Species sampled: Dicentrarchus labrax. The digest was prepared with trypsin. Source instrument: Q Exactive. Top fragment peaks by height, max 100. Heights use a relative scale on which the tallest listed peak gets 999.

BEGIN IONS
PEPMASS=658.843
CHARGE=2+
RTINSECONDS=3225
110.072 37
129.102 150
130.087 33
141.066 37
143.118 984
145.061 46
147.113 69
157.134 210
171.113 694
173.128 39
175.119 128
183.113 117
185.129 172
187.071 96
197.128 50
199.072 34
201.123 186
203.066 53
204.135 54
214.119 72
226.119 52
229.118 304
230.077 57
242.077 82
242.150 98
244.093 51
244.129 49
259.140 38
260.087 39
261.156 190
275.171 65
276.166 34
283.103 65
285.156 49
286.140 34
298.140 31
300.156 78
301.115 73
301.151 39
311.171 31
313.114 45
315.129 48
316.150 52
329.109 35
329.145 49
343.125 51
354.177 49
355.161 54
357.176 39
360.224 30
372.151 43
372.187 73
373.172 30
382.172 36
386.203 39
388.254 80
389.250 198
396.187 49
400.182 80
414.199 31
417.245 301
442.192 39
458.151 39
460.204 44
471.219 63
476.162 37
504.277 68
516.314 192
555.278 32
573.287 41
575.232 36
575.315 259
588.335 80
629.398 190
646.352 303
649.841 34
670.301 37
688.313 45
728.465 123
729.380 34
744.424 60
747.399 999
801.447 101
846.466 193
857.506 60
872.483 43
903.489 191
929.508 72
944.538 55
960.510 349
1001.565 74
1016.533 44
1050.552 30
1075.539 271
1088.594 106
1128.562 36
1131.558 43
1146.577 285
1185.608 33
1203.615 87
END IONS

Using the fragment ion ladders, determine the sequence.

The precursor at m/z 658.843 with charge 2+ has a neutral mass of 1315.671 Da.

y series read C-terminus first; origin at water plus a proton (19.018):
y1 175.119: +156.101 = R
y2 276.166: +101.047 = T
y3 389.250: +113.084 = L/I
y4 504.277: +115.027 = D
y5 575.315: +71.038 = A
y6 646.352: +71.037 = A
y7 747.399: +101.047 = T
y8 846.466: +99.067 = V
y9 903.489: +57.023 = G
y10 960.510: +57.021 = G
y11 1075.539: +115.029 = D
y12 1146.577: +71.038 = A
What is left from the last y ion to MH+: 170.10 = tentatively A + V, or G + L/I, order unknown

The b ladder begins at 1.007 (a proton) and is read from the N-terminus:
b2 171.113: +170.106 = tentatively A + V, or G + L/I, order unknown
b3 242.150: +71.037 = A
b4 357.176: +115.026 = D
b5 414.199: +57.023 = G
b6 471.219: +57.020 = G

That gives <170.106>ADGGVTAADLTR; these steps do not settle the rest. L is written for L/I.

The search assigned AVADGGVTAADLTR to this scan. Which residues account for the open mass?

AV weighs 170.106, for the gap of 170.106.
The peptide's calculated mass is 1315.673 Da.

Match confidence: 99%
Identified fragments:
m/z 175.119: y1 +R
m/z 276.166: y2 +T
m/z 389.250: y3 +L
m/z 504.277: y4 +D
m/z 575.315: y5 +A
m/z 646.352: y6 +A
m/z 747.399: y7 +T
m/z 846.466: y8 +V
m/z 903.489: y9 +G
m/z 960.510: y10 +G
m/z 1075.539: y11 +D
m/z 1146.577: y12 +A
m/z 171.113: b2 +AV
m/z 242.150: b3 +A
m/z 357.176: b4 +D
m/z 414.199: b5 +G
m/z 471.219: b6 +G
m/z 259.140: y2-NH3
m/z 1128.562: y12-H2O
m/z 396.187: b5-H2O
m/z 143.118: a2
m/z 386.203: a5
m/z 649.841: parent-H2O 2+
m/z 173.128: int VT-CO
m/z 183.113: int VT-H2O
m/z 187.071: int AD
m/z 201.123: int VT
m/z 214.119: int GGV
m/z 226.119: int TAA-H2O
m/z 229.118: int DL
m/z 230.077: int DGG
m/z 244.093: int ADG
m/z 244.129: int TAA
m/z 286.140: int VAD
m/z 300.156: int ADL
m/z 301.115: int ADGG
m/z 329.145: int DGGV